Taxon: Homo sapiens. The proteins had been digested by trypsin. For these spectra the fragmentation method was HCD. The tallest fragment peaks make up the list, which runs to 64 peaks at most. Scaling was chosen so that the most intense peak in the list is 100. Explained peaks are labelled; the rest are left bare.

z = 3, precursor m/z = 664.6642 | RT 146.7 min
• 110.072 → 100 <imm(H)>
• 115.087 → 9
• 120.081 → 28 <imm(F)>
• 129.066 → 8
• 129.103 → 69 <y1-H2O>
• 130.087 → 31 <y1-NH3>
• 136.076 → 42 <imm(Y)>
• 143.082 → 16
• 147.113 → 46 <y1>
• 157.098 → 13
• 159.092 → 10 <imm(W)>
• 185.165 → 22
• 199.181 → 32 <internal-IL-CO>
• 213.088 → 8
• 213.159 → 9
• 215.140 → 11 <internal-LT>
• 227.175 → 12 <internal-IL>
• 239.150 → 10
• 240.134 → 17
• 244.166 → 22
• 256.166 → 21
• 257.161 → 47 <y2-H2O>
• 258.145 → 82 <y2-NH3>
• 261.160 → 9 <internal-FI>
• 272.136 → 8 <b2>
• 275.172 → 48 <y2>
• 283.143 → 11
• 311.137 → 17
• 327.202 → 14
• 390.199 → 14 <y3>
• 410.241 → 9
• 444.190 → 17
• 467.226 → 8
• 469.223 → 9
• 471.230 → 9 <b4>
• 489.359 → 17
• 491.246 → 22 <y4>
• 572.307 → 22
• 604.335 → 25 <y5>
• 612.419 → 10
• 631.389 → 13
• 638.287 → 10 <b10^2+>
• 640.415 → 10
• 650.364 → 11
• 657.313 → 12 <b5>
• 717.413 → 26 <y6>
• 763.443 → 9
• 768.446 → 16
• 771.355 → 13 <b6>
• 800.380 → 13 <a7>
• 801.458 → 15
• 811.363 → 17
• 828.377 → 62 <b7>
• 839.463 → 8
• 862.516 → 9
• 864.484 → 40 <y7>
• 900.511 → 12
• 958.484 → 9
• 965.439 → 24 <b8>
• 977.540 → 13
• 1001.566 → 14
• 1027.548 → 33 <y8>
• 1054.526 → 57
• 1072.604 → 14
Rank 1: DRQAWNGHYFILTDQK (prob. 99%)
Monoisotopic mass: 1990.9650 Da; Mass error: +2.9 ppm; Intensity explained: 63%; Bonds covered: 13 of 15; Source protein: FAD-dependent oxidoreductase domain-containing protein 2 (FOXRED2, Q8IWF2); Stretches of unproven order: D1-R2, Q3-A4